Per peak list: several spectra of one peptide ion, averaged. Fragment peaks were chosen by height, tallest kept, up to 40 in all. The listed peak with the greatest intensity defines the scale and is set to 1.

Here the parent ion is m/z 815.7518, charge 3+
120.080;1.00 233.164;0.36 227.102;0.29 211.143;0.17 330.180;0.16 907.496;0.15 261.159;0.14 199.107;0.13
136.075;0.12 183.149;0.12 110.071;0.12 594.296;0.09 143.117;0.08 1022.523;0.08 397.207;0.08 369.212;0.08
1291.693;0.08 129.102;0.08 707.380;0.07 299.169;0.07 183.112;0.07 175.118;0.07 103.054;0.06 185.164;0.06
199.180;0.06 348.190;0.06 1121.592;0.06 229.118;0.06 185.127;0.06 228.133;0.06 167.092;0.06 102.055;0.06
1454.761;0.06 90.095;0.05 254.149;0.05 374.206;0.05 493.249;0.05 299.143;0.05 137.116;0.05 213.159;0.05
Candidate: FLSAPEAVEYGLVDSILTH(+57.02)R(+57.02)N [40%]; FLSAPE(+57.02)AVEYGLVDSILTHR(+57.02)N [5%]; FLSAPEAVEYGLVD(+57.02)SILTHR(+57.02)N [5%]; FLSAPEAVE(+57.02)YGLVDSILTHR(+57.02)N [5%]
Ion assignments for the first candidate: imm. E at 102.055 | imm. H at 110.071 | imm. F at 120.080 | imm. Y at 136.075 | internal-LV-28 at 185.164 | internal-PE-28 at 199.107 | internal-LV at 213.159 | internal-PE at 227.102 | internal-VE at 229.118 | a(2) at 233.164 | b(2) at 261.159 | b(3)-18 at 330.180 | b(3) at 348.190 | internal-LSAP at 369.212 | internal-PEAV at 397.207

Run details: The sample comes from Escherichia coli. Fragmentation was carried out by HCD.